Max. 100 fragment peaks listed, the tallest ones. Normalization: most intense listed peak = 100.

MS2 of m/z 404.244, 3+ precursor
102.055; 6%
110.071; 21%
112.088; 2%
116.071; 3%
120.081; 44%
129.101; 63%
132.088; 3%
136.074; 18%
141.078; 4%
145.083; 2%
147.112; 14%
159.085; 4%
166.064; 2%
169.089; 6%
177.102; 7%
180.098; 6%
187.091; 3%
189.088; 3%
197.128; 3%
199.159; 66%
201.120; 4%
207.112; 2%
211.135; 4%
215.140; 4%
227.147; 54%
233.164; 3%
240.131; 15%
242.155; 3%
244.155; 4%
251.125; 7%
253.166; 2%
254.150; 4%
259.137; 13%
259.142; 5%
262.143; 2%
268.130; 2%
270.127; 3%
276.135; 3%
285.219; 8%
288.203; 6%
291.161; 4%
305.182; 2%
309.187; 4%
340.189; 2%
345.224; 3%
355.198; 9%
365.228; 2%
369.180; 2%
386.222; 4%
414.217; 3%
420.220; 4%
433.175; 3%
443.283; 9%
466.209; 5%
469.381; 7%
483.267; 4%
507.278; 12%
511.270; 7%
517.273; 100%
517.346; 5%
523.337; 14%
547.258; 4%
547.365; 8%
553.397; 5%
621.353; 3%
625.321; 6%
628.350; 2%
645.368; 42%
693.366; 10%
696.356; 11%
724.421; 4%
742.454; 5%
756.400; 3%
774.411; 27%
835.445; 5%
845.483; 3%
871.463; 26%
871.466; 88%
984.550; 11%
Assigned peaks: 102.055 is imm. E | 112.088 is imm. R-NH3 | 259.142 is y(5)++ | 291.161 is y(8)+++ | 340.189 is int. IPE | 355.198 is int. PEK | 420.220 is y(4) | 517.273 is y(5) | 645.368 is y(6) | 756.400 is y(7)-H2O | 774.411 is y(7) | 871.463 is y(8) | 984.550 is y(9)
Ranking:
1) ILIPEKPASSR	secure, 99%
Chemical formula: C54H95N15O16; Theoretical neutral mass: 1209.7081 Da; Bond coverage: 6 of 10; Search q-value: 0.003; Specificity: one end was not made by the enzyme; Residues the ladder does not order: A8-R11

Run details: Peptides were produced with trypsin as the protease.